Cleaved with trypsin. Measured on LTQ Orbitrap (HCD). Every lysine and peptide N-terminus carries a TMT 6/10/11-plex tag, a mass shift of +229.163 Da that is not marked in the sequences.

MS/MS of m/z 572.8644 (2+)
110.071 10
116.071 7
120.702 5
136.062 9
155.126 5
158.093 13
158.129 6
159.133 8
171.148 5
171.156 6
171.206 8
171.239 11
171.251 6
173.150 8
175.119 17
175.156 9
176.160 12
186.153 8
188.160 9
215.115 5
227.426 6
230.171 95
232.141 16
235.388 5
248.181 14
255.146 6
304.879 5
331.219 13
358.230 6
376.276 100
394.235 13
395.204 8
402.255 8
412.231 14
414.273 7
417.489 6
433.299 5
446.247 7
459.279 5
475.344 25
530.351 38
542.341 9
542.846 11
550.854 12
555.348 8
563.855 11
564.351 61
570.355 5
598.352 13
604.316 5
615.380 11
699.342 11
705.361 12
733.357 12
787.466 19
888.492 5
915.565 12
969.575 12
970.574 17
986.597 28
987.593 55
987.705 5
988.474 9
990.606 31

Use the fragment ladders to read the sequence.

The neutral mass calculated from the precursor m/z 572.8644 and charge 2+ is 1143.714 Da.

y series, C-terminal end first, starting from the mass of water plus a proton (19.018):
y1 376.276: +357.258 = K(+229.16)
y2 433.299: +57.023 = G
y3 530.351: +97.052 = P
MH+ minus the last y ion: 614.37 = a stretch that the mass alone does not identify

b ladder as read from the N-terminus, with a proton (1.007) as the base:
b1 331.219: +330.212 = T with the terminal +229.16
b2 402.255: +71.036 = A
b3 459.279: +57.024 = G
b4 615.380: +156.101 = R
Step from the last b ion to MH+ less water: 511.33 = a stretch that the mass alone does not identify

The matched peptide reads TAGRPGK and has a calculated mass of 1143.713 Da.

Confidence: highly likely, 95%
Labelled peaks: {"y1": 376.276, "intact tag": 230.171, "prec-17^2": 564.351, "y3": 530.351, "b4-17": 598.352, "b1": 331.219, "prec-18^2": 563.855, "b4": 615.380, "b2": 402.255, "b3": 459.279, "y2": 433.299}